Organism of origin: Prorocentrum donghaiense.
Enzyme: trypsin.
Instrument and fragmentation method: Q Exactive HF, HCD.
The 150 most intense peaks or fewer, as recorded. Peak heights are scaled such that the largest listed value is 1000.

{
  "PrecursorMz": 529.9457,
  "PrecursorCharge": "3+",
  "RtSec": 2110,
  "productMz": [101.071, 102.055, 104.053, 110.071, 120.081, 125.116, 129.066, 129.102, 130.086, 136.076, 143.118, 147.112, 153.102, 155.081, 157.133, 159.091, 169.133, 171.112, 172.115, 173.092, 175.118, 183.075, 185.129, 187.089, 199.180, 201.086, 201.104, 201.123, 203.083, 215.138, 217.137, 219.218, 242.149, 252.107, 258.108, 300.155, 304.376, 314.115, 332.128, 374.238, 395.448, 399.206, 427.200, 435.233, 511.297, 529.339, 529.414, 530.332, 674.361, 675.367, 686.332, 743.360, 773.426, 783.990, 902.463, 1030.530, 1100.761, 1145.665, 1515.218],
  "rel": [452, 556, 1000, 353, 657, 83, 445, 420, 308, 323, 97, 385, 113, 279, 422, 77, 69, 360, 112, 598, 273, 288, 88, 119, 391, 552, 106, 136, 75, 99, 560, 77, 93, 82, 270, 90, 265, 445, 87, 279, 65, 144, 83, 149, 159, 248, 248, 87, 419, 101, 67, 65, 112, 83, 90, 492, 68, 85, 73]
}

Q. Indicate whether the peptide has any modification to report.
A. No reportable modification.

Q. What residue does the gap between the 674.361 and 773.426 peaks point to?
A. The peaks are 99.065 apart, matching valine (V) with residue mass 99.068.

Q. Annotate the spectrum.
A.
147.112 → y1 +K
374.238 → y3 +NL
511.297 → y4 +H
674.361 → y5 +Y
773.426 → y6 +V
902.463 → y7 +E
1030.530 → y9 +GA
201.086 → b2 +EA
332.128 → b3 +M
129.102 → y1-H2O
130.086 → y1-NH3
183.075 → b2-H2O
314.115 → b3-H2O
427.200 → b4-H2O
102.055 → a1
173.092 → a2
101.071 → internal GA-CO
129.066 → internal GA
143.118 → internal IG-CO
171.112 → internal IG
203.083 → internal AM
242.149 → internal IGA
252.107 → internal HN
258.108 → internal GAE
300.155 → internal AEV
104.053 → imm. M
110.071 → imm. H
136.076 → imm. Y
172.115 → internal IG M+1
675.367 → y5 M+1

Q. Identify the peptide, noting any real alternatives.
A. EAMIIGAEVYHNLK, 0.99

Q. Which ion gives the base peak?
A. m/z 104.053 is labelled imm. M, which refers to the immonium ion of methionine.